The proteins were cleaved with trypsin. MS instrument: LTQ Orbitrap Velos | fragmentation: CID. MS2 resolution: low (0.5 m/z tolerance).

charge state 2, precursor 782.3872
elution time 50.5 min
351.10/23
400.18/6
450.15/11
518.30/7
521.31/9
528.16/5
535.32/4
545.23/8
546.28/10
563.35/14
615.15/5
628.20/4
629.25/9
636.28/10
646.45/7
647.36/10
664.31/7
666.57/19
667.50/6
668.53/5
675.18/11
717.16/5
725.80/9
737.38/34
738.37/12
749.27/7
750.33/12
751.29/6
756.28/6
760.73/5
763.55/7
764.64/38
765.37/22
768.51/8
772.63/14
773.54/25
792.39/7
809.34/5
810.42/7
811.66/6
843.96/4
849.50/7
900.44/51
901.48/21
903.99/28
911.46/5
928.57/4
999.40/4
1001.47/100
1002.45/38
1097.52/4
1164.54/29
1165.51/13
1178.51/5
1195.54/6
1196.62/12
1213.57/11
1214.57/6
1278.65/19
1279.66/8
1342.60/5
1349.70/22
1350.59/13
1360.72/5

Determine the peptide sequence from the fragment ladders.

For precursor m/z 782.3872 and charge 2+: neutral mass 1562.760 Da.

y-ion series, C-terminus onward, starting at 19.018 (water plus a proton):
y? 351.10: +332.08 = residues not identified by this step
y? 450.15: +99.05 = V
y? 521.31: +71.16 = A
y? 636.28: +114.97 = D
y? 737.38: +101.10 = T
y? 900.44: +163.06 = Y
y? 1001.47: +101.03 = T
y? 1164.54: +163.07 = Y
y? 1278.65: +114.11 = N
y? 1349.70: +71.05 = A
What is left from the last y ion to MH+: 214.07 = maybe D + V, or L/I + T; order not shown

b series, reading in from the N-terminus, initial value a proton (1.007):
b? 400.18: +399.17 = residues not identified by this step
b? 563.35: +163.17 = Y
b? 664.31: +100.96 = T
b? 928.57: +264.26 = maybe T + Y; order not shown
b? 1213.57: +285.00 = maybe E + R, or V + W; order not shown
b? 1360.72: +147.15 = F
Remainder from the last b ion to MH+ minus water: 185.04 = maybe A + N, or G + K/Q; order not shown

That gives <gap 214.07>ANYTYTDAVF<gap 185.04>; these steps do not settle the rest.

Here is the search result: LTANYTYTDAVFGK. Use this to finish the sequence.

LT weighs 214.132, for the gap of 214.07.
GK weighs 185.116, for the gap of 185.04.
Whole peptide: calculated 1562.762 Da, measured 1562.760.

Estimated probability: 0.99
Peak assignments: y3 (351.10) | y4 (450.15) | y5 (521.31) | y6 (636.28) | y7 (737.38) | y8 (900.44) | y9 (1001.47) | y10 (1164.54) | y11 (1278.65) | y12 (1349.70) | y13^2 (725.80) | b4 (400.18) | b5 (563.35) | b6 (664.31) | b8 (928.57) | b11 (1213.57) | b12 (1360.72) | b5-H2O (545.23) | b5-NH3 (546.28) | b6-H2O (646.45) | b6-NH3 (647.36) | b7-H2O (809.34) | b7-NH3 (810.42) | b8-NH3 (911.46) | b10-NH3 (1097.52) | b11-H2O (1195.54) | b11-NH3 (1196.62) | b12-H2O (1342.60) | a5 (535.32) | precursor-H2O^2 (773.54) | y7 13C (738.37) | y8 13C (901.48) | y9 13C (1002.45) | y10 13C (1165.51) | b11 13C (1214.57) | y11 13C (1279.66) | y12 13C (1350.59)